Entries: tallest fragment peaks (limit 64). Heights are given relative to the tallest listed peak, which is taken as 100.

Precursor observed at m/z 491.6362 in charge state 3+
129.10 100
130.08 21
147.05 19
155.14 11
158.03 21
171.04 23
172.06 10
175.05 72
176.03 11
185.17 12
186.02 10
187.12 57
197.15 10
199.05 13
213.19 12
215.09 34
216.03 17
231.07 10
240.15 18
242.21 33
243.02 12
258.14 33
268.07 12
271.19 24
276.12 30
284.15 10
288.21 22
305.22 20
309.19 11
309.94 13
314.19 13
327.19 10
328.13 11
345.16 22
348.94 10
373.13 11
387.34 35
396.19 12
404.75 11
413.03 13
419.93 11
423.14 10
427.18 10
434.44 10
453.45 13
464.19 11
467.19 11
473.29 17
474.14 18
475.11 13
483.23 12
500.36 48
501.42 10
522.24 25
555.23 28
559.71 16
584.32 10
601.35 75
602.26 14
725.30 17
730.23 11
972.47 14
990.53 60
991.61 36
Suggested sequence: LGALKGNAFTLVLR [0.99]
Formula: C68H117N19O17; Monoisotopic mass: 1471.8875 Da; Mass error: -0.5 ppm; Share of listed intensity explained: 36%; Cleavages seen: 9 of 13; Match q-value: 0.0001; From protein: tRNA pseudouridine synthase D (truD, Q8X7Y6); Protein positions: 123-136; Order not fixed by the main ion series: L1-G2, A3-K5, A8-F9
Identified fragments: {"175.05": "y1", "288.21": "y2", "387.34": "y3", "500.36": "y4", "601.35": "y5", "467.19": "y8++", "990.53": "y9", "171.04": "b2", "328.13": "b7++", "158.03": "y1-NH3", "242.21": "b3 or b5++", "584.32": "y5-NH3 or b12-H2O++", "501.42": "y4 iso1", "602.26": "y5 iso1", "991.61": "y9 iso1"}

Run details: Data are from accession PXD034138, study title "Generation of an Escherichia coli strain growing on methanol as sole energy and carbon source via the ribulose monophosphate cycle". The analysed material came from Escherichia coli. Conditions of this sample: material: cells. The digest was prepared with trypsin. The instrument used was Orbitrap Fusion Lumos. Low-resolution MS/MS; allow 0.5 m/z on fragment masses.